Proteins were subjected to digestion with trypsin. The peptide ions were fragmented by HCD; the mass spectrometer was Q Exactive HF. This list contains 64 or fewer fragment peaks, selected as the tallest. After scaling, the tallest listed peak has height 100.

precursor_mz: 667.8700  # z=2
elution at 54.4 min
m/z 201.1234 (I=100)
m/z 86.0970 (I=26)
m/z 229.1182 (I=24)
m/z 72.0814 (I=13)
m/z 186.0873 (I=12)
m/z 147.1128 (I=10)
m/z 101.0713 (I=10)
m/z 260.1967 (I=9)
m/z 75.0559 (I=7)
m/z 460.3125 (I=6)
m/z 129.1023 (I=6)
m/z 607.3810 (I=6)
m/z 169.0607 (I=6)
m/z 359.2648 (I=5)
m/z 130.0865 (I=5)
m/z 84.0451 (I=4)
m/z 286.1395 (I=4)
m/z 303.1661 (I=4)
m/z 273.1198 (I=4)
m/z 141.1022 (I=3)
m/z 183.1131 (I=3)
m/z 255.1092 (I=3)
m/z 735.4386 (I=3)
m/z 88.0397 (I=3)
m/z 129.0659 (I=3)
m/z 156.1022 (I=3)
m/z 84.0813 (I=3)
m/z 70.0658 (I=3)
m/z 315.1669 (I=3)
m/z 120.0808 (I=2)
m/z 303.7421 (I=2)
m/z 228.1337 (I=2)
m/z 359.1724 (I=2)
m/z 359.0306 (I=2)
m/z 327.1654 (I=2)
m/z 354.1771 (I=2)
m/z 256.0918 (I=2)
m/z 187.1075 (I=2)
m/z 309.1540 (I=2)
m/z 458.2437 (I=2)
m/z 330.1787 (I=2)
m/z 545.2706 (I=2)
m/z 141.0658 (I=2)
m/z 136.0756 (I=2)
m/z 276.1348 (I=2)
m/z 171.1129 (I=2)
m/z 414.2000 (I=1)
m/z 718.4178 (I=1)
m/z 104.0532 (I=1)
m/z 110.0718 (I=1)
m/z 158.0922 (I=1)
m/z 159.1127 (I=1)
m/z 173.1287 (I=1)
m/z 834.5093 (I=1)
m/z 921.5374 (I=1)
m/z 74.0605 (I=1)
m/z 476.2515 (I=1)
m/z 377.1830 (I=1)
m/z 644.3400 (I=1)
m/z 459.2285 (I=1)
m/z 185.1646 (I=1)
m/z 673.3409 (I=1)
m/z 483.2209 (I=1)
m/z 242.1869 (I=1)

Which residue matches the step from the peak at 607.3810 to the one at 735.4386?
Gap of 128.0576 observed, consistent with residue mass 128.0586 for glutamine (Q).

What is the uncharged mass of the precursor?
Result 1333.725 Da; calc: (m/z − 1.00728) × 2.

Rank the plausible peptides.
DIGQSVQFTVLK, probability 99%

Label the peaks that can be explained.
72.0814 [imm(V)], 74.0605 [imm(T)], 84.0451 [imm(Q-NH3)], 84.0813 [imm(K-NH3)], 86.0970 [imm(L/I)], 88.0397 [a1], 101.0713 [imm(Q)], 120.0808 [imm(F)], 129.1023 [y1-H2O], 130.0865 [y1-NH3], 147.1128 [y1], 158.0922 [GQ-CO internal], 159.1127 [SV-CO internal], 171.1129 [IG internal], 186.0873 [GQ internal], 187.1075 [SV internal], 201.1234 [a2], 228.1337 [VQ internal], 229.1182 [b2], 242.1869 [y2-H2O], 255.1092 [GQS-H2O internal], 260.1967 [y2], 273.1198 [GQS internal], 276.1348 [QF internal], 286.1395 [b3], 315.1669 [QSV internal], 359.1724 [QFT-H2O internal], 359.2648 [y3], 377.1830 [QFT internal], 414.2000 [b4], 460.3125 [y4], 476.2515 [VQFT internal], 483.2209 [b5-H2O], 607.3810 [y5], 718.4178 [y6-NH3], 735.4386 [y6], 834.5093 [y7], 921.5374 [y8]

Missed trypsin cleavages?
None were missed.

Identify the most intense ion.
The peak at m/z 201.1234 comes from a2, that is, the first 2 residues (DI), charge 1+, minus CO.

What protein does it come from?
Periplasmic deferrochelatase/peroxidase EfeB (EfeB) (R53137_KAKDMLNK_00457, A0ABM9MQQ3), residues 14 to 25 (not unique: other genes encoding it, 1).